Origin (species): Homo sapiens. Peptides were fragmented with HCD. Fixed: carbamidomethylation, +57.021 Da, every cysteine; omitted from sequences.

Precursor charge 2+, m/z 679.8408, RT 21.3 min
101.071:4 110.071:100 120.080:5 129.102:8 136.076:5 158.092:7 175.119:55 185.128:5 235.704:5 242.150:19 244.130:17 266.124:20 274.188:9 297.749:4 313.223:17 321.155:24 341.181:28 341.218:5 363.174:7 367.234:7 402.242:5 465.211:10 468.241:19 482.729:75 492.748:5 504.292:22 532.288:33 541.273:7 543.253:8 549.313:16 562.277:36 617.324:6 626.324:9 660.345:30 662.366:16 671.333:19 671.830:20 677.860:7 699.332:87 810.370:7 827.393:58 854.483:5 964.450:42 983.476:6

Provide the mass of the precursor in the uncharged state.
1357.667 Da; that is (m/z − 1.00728) times 2.

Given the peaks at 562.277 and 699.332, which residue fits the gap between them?
The residue matching the gap of 137.055 is histidine (H), residue mass 137.059.

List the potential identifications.
[-17.0265]-QGLIHQHCQVR - secure, 99%

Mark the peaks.
101.07 = immonium Q | 110.07 = immonium H | 158.09 = y1-NH3 | 175.12 = y1 | 266.12 = int HQ | 274.19 = y2 | 402.24 = y3 | 482.73 = y7²⁺ | 504.29 = a5 | 532.29 = b5 | 543.25 = b9²⁺ | 562.28 = y4 | 660.35 = b6 | 671.33 = parent-NH3²⁺ | 671.83 = parent-NH3²⁺ M+1 | 699.33 = y5 | 810.37 = y6-NH3 | 827.39 = y6 | 964.45 = y7

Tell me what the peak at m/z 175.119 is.
What appears at m/z 175.119 is y1, namely the last residue (R), charge 1+.

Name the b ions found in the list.
b5, b6 and b9.

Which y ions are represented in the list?
y1, y2, y3, y4, y5, y6 and y7.

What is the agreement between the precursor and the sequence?
From the calculated m/z, 679.8409, an error of -0.2 ppm follows.